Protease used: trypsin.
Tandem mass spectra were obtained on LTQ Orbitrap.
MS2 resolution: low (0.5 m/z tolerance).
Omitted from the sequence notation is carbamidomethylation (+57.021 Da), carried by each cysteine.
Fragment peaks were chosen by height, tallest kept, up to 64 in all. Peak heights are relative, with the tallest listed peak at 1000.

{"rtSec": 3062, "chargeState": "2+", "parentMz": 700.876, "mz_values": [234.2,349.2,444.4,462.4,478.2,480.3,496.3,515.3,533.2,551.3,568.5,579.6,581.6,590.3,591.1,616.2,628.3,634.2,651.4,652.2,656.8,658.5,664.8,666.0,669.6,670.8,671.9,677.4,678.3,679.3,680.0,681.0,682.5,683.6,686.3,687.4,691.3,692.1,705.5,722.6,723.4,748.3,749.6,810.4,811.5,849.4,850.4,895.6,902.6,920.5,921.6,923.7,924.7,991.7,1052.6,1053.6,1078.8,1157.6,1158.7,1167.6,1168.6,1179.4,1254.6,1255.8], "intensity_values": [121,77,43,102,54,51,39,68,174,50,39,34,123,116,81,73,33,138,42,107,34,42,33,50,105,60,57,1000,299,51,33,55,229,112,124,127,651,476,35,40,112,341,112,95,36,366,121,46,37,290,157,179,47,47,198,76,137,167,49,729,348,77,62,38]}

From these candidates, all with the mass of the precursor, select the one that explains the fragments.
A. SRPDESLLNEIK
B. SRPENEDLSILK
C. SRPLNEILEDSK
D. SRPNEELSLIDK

C
The number of matched b and y ions is 6 for A, 4 for B, 14 for C and 4 for D.

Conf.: near certain
Labelled peaks: y2 = 234.2, y3 = 349.2, y4 = 478.2, y10 = 1157.6, b5 = 568.5, b7 = 810.4, b8^2 = 462.4, b9 = 1052.6, b10 = 1167.6, b11 = 1254.6, y6-18 = 686.3, y6-17 = 687.4, b5-17 = 551.3, a8 = 895.6, b7 M+1 = 811.5, b9 M+1 = 1053.6, y10 M+1 = 1158.7, b10 M+1 = 1168.6, b11 M+1 = 1255.8